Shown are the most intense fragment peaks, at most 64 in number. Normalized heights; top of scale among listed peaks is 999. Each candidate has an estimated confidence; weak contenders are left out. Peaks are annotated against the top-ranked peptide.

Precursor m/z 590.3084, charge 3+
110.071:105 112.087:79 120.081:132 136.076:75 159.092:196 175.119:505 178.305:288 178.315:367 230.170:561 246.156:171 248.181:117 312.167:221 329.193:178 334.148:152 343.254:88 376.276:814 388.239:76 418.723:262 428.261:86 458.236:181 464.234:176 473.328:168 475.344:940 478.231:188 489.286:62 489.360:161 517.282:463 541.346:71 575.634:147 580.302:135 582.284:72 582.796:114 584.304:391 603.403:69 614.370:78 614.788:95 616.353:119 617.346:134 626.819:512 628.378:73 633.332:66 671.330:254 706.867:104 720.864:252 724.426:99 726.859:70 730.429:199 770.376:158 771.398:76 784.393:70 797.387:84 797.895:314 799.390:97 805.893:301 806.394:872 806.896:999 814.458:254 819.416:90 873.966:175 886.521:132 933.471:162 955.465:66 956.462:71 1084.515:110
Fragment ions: 175.119 is y1, 329.193 is y3, 428.261 is y4, 541.346 is y5, 628.378 is y6, 814.458 is y7, 626.819 is y11^2, 726.859 is y13^2, 388.239 is b2, 517.282 is b3, 616.353 is b4, 312.167 is y3-NH3, 489.286 is a3, 584.304 is precursor-H2O^3, 112.087 is imm(R-NH3), 159.092 is imm(W), 230.170 is tag ion
Sequence: [TMT6plex]-SAEVSTEWSIVPGR with a sodium ion in place of a proton (+21.982 Da) (unlocalised) (90%)
Neutral mass: 1767.903 Da

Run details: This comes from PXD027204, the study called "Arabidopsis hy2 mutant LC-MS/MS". The biological material was derived from Arabidopsis thaliana. Recorded for this sample: strain: Col-4; material: seedlings; genotype: wild type; medium: half-strength Murashige and Skoog, 1% sucrose, agar; fraction: 5. The protease used was trypsin. Spectra from Orbitrap Fusion Lumos, fragmentation method HCD.